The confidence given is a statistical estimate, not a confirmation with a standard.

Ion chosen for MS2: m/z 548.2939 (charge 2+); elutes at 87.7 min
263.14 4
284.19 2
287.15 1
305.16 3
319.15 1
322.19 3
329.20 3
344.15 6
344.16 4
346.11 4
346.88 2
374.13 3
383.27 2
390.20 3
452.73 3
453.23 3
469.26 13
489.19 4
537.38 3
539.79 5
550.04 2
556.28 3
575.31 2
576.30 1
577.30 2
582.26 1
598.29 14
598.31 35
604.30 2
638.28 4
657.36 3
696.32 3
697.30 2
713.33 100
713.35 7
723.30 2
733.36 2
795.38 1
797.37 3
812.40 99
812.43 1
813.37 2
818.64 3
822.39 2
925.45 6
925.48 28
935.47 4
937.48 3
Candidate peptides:
#1 GLIVDEFFR, 0.99
Modified residues: none | Chemical formula: C52H78N12O14 | Monoisotopic mass: 1094.5760 Da | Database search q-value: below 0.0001 | Source protein: Probable NADH-ubiquinone oxidoreductase C947.15c, mitochondrial (SPBC947.15c, O43090) | Protein positions: 389-397 | Organism: Schizosaccharomyces pombe | Observed mass: 1094.573 Da | Residues the ladder does not order: G1-L2, F8-R9
Identified fragments:
| m/z | ion |
|---|---|
| 322.19 | y2 |
| 469.26 | y3 |
| 598.31 | y4 |
| 713.33 | y5 |
| 812.40 | y6 |
| 925.48 | y7 |
| 284.19 | b3 |
| 383.27 | b4 |
| 305.16 | y2-NH3 |
| 795.38 | y6-NH3 |
| 344.15 | internal VDE |

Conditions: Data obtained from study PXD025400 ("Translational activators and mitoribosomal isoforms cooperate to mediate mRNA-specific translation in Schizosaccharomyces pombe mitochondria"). Species sampled: Schizosaccharomyces pombe 927. Experimental condition: material: mitochondria; extract: anti-cMyc immunoprecipitate. Digestion enzyme: trypsin. Acquisition instrument: timsTOF Pro.